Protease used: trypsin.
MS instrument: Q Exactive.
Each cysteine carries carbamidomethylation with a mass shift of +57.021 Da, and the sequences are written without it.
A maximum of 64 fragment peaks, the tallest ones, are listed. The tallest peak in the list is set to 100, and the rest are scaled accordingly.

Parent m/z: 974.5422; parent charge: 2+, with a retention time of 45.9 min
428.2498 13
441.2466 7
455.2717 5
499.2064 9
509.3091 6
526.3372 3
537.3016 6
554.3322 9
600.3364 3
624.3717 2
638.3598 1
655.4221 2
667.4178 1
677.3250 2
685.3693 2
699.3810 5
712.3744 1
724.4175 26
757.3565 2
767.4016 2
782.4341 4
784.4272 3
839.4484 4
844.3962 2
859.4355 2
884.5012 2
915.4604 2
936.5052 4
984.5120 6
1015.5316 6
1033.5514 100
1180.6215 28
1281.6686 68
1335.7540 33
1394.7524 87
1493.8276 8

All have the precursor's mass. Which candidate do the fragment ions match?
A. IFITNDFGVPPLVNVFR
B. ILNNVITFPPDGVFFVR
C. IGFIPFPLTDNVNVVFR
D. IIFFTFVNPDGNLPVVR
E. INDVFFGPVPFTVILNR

Pick B, ILNNVITFPPDGVFFVR. Matched b and y ions stand at 0 for A, 9 for B, 0 for C, 0 for D and 0 for E.

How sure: 99%
What each peak is: 428.2498 = int. NVIT | 441.2466 = int. LNNV | 526.3372 = a5 | 537.3016 = b5-NH3 | 554.3322 = b5 | 667.4178 = b6 | 724.4175 = y6 | 839.4484 = y7 | 936.5052 = y8 | 1015.5316 = y9-H2O | 1033.5514 = y9 | 1180.6215 = y10 | 1394.7524 = y12 | 1493.8276 = y13